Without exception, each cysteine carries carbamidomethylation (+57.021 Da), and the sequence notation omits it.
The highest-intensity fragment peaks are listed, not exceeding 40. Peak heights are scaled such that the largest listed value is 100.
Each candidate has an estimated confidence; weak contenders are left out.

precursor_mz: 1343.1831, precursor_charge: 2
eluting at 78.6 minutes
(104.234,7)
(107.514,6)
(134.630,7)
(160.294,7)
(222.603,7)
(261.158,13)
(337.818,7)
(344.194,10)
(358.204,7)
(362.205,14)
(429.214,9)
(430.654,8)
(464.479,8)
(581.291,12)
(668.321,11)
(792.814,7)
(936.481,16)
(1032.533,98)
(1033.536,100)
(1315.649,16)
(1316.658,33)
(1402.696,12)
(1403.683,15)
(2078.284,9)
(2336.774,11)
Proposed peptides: {"LFTAPTFTGSFLSPWPPAVTDASFK": "fairly high"}
Modifications: none | Calculated mass: 2684.3526 Da | Explained intensity: 67% | Backbone bonds with an ion: 7 of 24 | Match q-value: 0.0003 | Protein's organism: Homo sapiens | Residues whose order the peaks leave open: L1-F2, A4-G9, S10-L12, P14-W15, P16-V19, T20-K25
Peak labels:
(104.234,7) none
(107.514,6) none
(134.630,7) none
(160.294,7) none
(222.603,7) none
(261.158,13) b2
(337.818,7) none
(344.194,10) b3-H2O
(358.204,7) none
(362.205,14) b3
(429.214,9) none
(430.654,8) none
(464.479,8) none
(581.291,12) internal-PPAVTD
(668.321,11) y6
(792.814,7) none
(936.481,16) b9
(1032.533,98) y10
(1033.536,100) y10 13C
(1315.649,16) y12
(1316.658,33) none
(1402.696,12) y13
(1403.683,15) none
(2078.284,9) none
(2336.774,11) none

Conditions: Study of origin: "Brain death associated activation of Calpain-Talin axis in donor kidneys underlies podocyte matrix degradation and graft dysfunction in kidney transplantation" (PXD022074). Biological source: Homo sapiens. Proteins were subjected to digestion with trypsin. Instrument | Q Exactive HF.